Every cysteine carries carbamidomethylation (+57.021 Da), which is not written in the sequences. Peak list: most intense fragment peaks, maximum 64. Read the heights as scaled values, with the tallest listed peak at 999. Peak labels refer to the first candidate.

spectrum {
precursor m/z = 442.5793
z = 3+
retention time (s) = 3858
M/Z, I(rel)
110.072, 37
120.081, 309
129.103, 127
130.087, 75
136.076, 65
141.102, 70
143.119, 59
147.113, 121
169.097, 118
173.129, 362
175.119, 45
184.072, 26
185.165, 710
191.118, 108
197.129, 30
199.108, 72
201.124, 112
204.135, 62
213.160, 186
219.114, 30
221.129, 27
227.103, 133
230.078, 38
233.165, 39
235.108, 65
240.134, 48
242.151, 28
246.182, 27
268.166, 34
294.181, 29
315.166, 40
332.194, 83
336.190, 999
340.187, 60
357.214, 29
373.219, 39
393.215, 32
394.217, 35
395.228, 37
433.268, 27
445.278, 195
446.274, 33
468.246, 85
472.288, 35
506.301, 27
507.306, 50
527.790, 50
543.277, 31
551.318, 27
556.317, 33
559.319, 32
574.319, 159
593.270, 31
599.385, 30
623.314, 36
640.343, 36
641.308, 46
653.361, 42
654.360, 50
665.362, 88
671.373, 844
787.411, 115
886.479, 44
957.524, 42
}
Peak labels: a2 = 173.129, Imm-F = 120.081, y1-H2O = 129.103, y1 = 147.113, y7 = 787.411, b2 = 201.124, y1-NH3 = 130.087, y10^2 = 527.790, internal-APA = 240.134, y8 = 886.479, y9 = 957.524, Imm-H = 110.072, y6-NH3 = 623.314, y6 = 640.343, internal-PAV = 268.166, y2 = 246.182
Candidate: SIAPAVFGHEAVK 0.99
Formula: C61H96N16O17; Calculated mass: 1324.7139 Da; Matched intensity: 23%; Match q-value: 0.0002; Measured neutral mass: 1324.716 Da

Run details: Protease used: trypsin. Fragmentation by HCD.